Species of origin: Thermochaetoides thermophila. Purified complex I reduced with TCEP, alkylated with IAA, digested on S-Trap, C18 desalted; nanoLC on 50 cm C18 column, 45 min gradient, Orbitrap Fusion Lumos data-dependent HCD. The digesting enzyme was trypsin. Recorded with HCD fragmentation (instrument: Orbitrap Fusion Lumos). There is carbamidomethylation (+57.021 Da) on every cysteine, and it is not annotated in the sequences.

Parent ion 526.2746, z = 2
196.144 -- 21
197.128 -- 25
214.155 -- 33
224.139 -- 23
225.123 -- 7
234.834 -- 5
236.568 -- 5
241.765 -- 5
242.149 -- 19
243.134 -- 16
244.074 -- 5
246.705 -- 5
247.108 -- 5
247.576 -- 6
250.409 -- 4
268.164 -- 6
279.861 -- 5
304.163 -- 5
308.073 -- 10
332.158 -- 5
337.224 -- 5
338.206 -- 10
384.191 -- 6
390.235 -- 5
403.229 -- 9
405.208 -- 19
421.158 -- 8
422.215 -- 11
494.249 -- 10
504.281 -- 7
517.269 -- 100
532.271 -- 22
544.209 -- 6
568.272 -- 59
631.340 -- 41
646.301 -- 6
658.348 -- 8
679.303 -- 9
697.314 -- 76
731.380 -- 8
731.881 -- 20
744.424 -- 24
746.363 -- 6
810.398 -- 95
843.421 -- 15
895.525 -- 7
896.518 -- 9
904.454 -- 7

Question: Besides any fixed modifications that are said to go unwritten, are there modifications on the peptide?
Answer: No.

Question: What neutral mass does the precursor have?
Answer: With 1.00728 as the proton mass, (m/z − 1.00728) × 2 = 1050.535 Da.

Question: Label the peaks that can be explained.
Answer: 304.163 (y2 +ER), 405.208 (y3 +T), 568.272 (y4 +Y), 697.314 (y5 +E), 810.398 (y6 +I), 242.149 (b2 +QL), 679.303 (y5-H2O), 224.139 (b2-H2O), 225.123 (b2-NH3), 337.224 (b3-H2O), 338.206 (b3-NH3), 214.155 (a2), 517.269 (precursor-H2O++), 243.134 (internal IE)

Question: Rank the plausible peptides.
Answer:
1) QLIEYTER | 99%
Probable co-eluting peptide: M[Oxidation]CLVEVER (2+), giving 308.073 (b2), 403.229 (y3), 421.158 (b3), 532.271 (y4), 631.340 (y5), 744.424 (y6), 904.454 (y7)